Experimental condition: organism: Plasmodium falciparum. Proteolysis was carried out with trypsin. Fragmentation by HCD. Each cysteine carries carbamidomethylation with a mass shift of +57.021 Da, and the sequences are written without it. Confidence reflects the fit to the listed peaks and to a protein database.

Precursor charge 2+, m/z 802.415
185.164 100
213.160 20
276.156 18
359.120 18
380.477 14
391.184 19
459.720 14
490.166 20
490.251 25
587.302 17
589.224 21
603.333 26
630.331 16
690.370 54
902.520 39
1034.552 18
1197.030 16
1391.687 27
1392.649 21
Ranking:
  LVDDQMVLSLVDEK (prob. 0.99)
PTMs: none
Matched intensity: 69%
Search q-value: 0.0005
Measured neutral mass: 1602.815 Da
Fragment ions: 185.164 a2 | 690.370 y6 | 902.520 y8 | 1391.687 y12 | 603.333 y5 | 490.251 y4 | 213.160 b2 | 391.184 y3 | 276.156 y2 | 359.120 int. DDQ